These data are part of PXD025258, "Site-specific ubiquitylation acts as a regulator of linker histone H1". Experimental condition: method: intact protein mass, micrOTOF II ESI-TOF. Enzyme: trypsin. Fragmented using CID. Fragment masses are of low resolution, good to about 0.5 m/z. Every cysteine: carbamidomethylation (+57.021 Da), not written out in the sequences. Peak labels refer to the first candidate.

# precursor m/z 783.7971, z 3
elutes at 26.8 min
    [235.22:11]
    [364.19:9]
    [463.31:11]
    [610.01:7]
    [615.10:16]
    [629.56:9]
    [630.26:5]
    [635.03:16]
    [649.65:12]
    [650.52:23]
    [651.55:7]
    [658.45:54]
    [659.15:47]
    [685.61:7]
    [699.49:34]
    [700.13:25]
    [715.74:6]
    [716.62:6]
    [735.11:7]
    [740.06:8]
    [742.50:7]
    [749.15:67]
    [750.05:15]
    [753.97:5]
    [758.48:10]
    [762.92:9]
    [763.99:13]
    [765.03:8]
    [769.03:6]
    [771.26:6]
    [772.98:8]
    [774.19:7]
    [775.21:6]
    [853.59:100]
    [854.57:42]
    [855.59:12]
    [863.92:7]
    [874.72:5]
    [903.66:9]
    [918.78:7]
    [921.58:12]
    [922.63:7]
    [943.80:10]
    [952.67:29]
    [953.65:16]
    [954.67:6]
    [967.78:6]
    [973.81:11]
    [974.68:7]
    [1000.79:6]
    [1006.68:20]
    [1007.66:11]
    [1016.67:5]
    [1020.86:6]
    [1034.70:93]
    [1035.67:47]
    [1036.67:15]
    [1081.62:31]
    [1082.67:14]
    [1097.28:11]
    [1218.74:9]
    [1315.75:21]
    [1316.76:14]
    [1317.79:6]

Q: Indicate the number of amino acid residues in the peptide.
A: Residues: 21.

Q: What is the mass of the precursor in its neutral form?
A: Applying (m/z − 1.00728) × 3 yields 2348.369 Da.

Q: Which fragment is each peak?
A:
y7 853.59
y8 952.67
y9 1081.62
y10 1218.74
y10(2+) 610.01
y11 1315.75
y11(2+) 658.45
y13(2+) 758.48
y20(2+) 1097.28
b6 650.52
b9 921.58
b10 1034.70
b12(2+) 635.03
b13(2+) 699.49
b14(2+) 749.15
y11-H2O(2+) 649.65
b9-H2O 903.66
b10-H2O 1016.67
b14-H2O(2+) 740.06
b6 13C 651.55
y7 13C 854.57
b9 13C 922.63
y8 13C 953.65
b10 13C 1035.67
y9 13C 1082.67
y11 13C 1316.76

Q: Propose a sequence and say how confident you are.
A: RPVALIPSSIPHEVPQILINR
Match probability: 99%

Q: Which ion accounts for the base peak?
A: m/z 853.59 represents y7, namely the last 7 residues (PQILINR), charge 1+.

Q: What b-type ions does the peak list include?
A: b6, b9, b10, b12, b13 and b14.

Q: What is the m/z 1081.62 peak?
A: m/z 1081.62 represents y9, namely the last 9 residues (EVPQILINR), charge 1+.

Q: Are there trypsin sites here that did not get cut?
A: There are none.